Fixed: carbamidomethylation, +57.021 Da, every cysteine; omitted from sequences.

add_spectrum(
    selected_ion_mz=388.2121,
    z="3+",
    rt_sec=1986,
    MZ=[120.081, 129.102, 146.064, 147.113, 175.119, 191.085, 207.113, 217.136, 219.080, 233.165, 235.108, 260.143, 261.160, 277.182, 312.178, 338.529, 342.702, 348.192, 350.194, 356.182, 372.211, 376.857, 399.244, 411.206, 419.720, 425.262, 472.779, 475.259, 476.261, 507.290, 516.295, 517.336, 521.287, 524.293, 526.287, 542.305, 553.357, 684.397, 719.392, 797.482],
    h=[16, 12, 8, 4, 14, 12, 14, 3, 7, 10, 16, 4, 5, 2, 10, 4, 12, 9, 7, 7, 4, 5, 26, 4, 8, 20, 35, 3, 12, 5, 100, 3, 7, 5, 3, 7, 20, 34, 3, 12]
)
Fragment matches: 175.12 y1, 312.18 y2, 425.26 y3, 553.36 y4, 277.18 y4 2+, 684.40 y5, 342.70 y5 2+, 797.48 y6, 399.24 y6 2+, 472.78 y7 2+, 516.30 y8 2+, 219.08 b2, 507.29 y8-H2O 2+, 191.09 a2, 207.11 int SF-CO, 233.17 int FI-CO, 235.11 int SF, 260.14 int MK, 261.16 int FI, 348.19 int SFI, 120.08 immonium F
Sequences that fit:
#1 MSFIMKLHR, probability 99%
Mods: none; Chemical formula: C52H87N15O11S2; Theoretical neutral mass: 1161.6151 Da; Mass error: -0.5 ppm; Cleavages seen: 8 of 8

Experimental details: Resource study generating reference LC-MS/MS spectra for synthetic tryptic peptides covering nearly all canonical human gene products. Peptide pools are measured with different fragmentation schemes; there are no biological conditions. Sample conditions: run type: standard. Ion dissociation was performed by HCD. The peptides are synthetic standards.